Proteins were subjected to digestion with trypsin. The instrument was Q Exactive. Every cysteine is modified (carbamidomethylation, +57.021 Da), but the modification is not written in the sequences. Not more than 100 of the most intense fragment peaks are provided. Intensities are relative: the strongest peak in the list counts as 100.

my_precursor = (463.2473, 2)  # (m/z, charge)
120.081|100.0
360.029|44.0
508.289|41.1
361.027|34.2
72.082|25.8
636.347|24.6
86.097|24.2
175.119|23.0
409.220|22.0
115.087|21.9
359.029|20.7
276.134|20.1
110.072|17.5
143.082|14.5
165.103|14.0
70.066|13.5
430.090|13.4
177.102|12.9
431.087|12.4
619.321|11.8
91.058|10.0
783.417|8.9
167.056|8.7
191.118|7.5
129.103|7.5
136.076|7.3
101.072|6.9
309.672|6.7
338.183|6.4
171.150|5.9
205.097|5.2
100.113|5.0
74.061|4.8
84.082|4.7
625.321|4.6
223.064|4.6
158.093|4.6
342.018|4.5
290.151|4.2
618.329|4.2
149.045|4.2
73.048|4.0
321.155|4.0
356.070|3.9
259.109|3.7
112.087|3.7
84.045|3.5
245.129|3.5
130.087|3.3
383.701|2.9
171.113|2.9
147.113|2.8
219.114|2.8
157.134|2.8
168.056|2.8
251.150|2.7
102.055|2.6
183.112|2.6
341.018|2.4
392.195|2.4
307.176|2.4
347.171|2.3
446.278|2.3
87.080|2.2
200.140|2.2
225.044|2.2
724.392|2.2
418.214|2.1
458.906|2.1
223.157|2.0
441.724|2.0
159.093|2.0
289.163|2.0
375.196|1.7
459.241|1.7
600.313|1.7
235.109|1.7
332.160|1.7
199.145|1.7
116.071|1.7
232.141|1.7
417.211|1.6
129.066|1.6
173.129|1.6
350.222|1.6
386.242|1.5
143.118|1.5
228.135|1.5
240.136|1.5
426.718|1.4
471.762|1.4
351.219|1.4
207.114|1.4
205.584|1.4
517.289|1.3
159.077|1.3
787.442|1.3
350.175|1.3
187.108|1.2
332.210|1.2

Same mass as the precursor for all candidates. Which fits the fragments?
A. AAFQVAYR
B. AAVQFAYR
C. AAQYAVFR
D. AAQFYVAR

A

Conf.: 99%
Peak assignments:
y1	175.119
y2	338.183
y3	409.220
y4	508.289
y5	636.347
y6	783.417
b2	143.082
b3	290.151
b4	418.214
y1-NH3	158.093
y2-NH3	321.155
y3-NH3	392.195
y5-NH3	619.321
y6-NH3(2+)	383.701
a2	115.087
int. VA-CO	143.118
int. VA	171.113
int. AF-CO	191.118
int. QV-CO	200.140
int. AY-CO	207.114
int. AF	219.114
int. QV	228.135
int. AY	235.109
int. FQ	276.134
int. AFQ	347.171
immonium V	72.082
immonium Q-NH3	84.045
immonium Q	101.072
immonium R-NH3	112.087
immonium F	120.081
immonium Y	136.076